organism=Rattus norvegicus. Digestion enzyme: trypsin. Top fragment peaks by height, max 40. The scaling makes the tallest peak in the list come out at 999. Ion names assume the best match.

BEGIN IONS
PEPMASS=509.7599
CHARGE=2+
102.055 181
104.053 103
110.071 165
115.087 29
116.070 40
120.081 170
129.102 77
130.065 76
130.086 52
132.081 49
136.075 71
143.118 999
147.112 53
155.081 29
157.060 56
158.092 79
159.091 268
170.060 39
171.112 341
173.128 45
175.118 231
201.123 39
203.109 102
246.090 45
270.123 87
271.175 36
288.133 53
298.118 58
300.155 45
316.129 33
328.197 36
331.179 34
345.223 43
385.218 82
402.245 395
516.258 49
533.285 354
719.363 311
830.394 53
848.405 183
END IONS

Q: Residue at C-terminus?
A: Arginine (R)

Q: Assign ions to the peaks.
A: 175.118: y1+ +R | 345.223: y3+ +GI | 402.245: y4+ +G | 533.285: y5+ +M | 719.363: y6+ +W | 848.405: y7+ +E | 171.112: b2+ +GL | 300.155: b3+ +E | 158.092: y1-NH3+ | 271.175: y2-NH3+ | 328.197: y3-NH3+ | 385.218: y4-NH3+ | 516.258: y5-NH3+ | 830.394: y7-H2O+ | 143.118: a2+ | 246.090: int MGG | 288.133: int EW-CO | 298.118: int EW-H2O | 316.129: int EW | 102.055: imm. E | 104.053: imm. M | 159.091: imm. W

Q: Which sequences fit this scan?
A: GLEWMGGIR
P(correct): 99%

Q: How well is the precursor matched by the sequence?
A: Referenced to the computed m/z of 509.7606, the error is -1.3 ppm.

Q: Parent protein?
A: Ig-like domain-containing protein (A0ABK0LGC5), residues 44 to 52.

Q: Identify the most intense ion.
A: Assignment for m/z 143.118: a2+, i.e. the first 2 residues (GL), charge 1+, minus CO.

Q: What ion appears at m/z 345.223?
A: m/z 345.223 is due to y3+, that is, the last 3 residues (GIR), charge 1+.